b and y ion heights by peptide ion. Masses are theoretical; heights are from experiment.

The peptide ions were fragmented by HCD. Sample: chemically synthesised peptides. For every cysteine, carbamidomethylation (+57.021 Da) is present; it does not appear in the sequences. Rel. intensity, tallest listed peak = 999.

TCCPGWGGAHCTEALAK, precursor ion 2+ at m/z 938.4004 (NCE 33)
1454.685|999 y14;727.846|996 y14++;1114.531|991 y11;262.086|936 b2;218.150|491 y2;422.116|458 b3;807.861|430 y15++;929.451|421 y8;147.113|276 y1;792.392|259 y7;
1057.510|258 y10;1357.632|232 y13;331.234|219 y3;1300.610|213 y12;402.271|208 y4;576.190|148 b5;632.361|142 y6;650.809|141 y12++;1000.488|138 y9;679.320|114 y13++;
762.270|67 b6;737.768|53 b13++;773.287|43 b14++;1474.530|42 b13

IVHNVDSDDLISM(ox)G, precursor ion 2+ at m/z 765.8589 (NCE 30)
310.107|999 y3;1108.527|532 b10;223.075|468 y2;995.443|442 b9;1221.611|232 b11;350.219|160 b3;563.330|152 b5;498.225|123 b9++;678.357|115 b6;880.416|84 b8;
423.191|78 y4;1308.643|52 b12;554.767|52 b10++;213.160|48 b2;654.825|30 b12++;440.712|18 b8++;611.309|11 b11++;536.275|11 y5

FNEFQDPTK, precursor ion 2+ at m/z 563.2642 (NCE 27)
864.410|999 y7;262.119|896 b2;345.213|774 y3;735.367|762 y6;588.299|598 y5;391.161|453 b3;460.240|437 y4;978.453|343 y8;147.113|208 y1;489.730|87 y8++;
666.288|75 b5;538.230|74 b4;248.160|72 y2;781.315|59 b6;432.709|20 y7++;368.187|17 y6++

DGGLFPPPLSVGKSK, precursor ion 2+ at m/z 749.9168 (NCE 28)
1009.604|999 y10;505.306|463 y10++;343.161|371 b4;912.551|187 y9;490.230|162 b5;230.077|157 b3;578.840|141 y11++;1156.672|111 y11;456.779|63 y9++;815.499|48 y8;
587.282|27 b6;605.362|20 y6;419.261|16 y4;692.403|15 y14++;147.113|13 y1;234.145|12 y2;408.253|12 y8++;518.330|10 y5;663.893|8 y13++;684.335|7 b7;
1352.721|4 b14

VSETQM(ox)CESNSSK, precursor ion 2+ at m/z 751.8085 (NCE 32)
811.325|999 y7;958.360|878 y8;522.252|604 y5;1187.467|407 y10;1086.419|367 y9;594.237|308 y10++;187.108|292 b2;651.294|274 y6;321.177|265 y3;234.145|247 y2;
435.220|231 y4;1316.509|170 y11;147.113|163 y1;543.713|130 y9++;417.198|120 b4;702.274|105 y12++;316.150|95 b3;545.257|67 b5;1403.541|59 y12

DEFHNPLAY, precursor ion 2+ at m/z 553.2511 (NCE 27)
182.081|999 y1;643.247|687 b5;853.384|670 b7;924.421|600 b8;253.118|543 y2;740.300|219 b6;529.204|112 b4;370.654|94 b6++;427.196|80 b7++;462.714|75 b8++;
245.077|38 b2;463.255|30 y4;322.127|29 b5++;861.425|13 y7

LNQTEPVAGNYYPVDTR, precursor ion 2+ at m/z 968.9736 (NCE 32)
1351.664|999 y12;276.167|875 y2;587.315|444 y5;1155.543|278 y10;1084.506|266 y9;750.378|163 y6;228.134|151 b2;356.193|142 b3;1480.707|112 y13;1581.754|92 y14;
457.241|76 b4;913.441|72 y7;175.119|64 y1;1027.484|56 y8;586.283|50 b5;391.194|49 y3;1254.611|46 y11;676.336|42 y12++;490.262|14 y4

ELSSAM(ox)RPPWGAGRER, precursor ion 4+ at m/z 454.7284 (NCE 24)
525.260|999 y14+++;496.249|422 y13+++;467.239|380 y12+++;443.560|211 y11+++;513.267|99 y9++;394.548|53 y10+++;464.741|36 y8++;562.955|33 y15+++;243.134|24 b2;323.175|11 y6++;
175.119|8 y1;700.354|8 y12++;416.215|7 y7++;645.343|6 y6;342.514|6 y9+++;664.836|3 y11++

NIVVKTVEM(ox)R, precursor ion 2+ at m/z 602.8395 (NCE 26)
489.276|999 y8++;327.203|783 b3;878.476|773 y7;228.134|737 b2;779.408|626 y6;651.313|623 y5;977.545|520 y8;426.271|256 b4;322.154|247 y2;883.525|170 b8;
439.742|155 y7++;550.265|120 y4;545.818|105 y9++;451.197|94 y3;390.208|85 y6++;328.211|80 b6++;655.414|66 b6;175.119|56 y1;754.482|18 b7;554.366|13 b5